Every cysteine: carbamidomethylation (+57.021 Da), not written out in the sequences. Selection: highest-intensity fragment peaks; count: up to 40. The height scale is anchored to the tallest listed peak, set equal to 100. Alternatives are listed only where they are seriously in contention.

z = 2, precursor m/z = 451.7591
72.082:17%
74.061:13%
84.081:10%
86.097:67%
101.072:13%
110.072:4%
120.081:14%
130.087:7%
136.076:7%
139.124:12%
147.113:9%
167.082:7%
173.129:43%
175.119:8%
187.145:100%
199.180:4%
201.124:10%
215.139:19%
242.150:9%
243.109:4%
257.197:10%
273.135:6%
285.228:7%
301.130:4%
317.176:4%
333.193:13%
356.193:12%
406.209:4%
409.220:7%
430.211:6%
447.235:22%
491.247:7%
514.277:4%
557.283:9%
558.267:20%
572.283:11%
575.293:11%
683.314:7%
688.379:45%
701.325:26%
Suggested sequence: TLIQNWK
Conf.: 99%
Competing matches: none in contention
PTMs: none; Precursor error: +1.7 ppm; Bonds covered: 5 of 6; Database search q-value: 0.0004; Precursor neutral mass: 901.504 Da; Stretches of unproven order: T1-L2
Matched peaks:
74.061 → a1
84.081 → imm. K-NH3
86.097 → imm. L/I
101.072 → imm. Q
130.087 → y1-NH3
147.113 → y1
187.145 → a2
215.139 → b2
242.150 → IQ internal
243.109 → QN internal
273.135 → NW-CO internal
301.130 → NW internal
333.193 → y2
356.193 → IQN internal
430.211 → y3-NH3
447.235 → y3
557.283 → y4-H2O
558.267 → y4-NH3
575.293 → y4
688.379 → y5

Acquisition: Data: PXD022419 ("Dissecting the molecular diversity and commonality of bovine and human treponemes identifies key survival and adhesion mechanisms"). Peptides were produced with trypsin as the protease. The spectra were recorded on Q Exactive.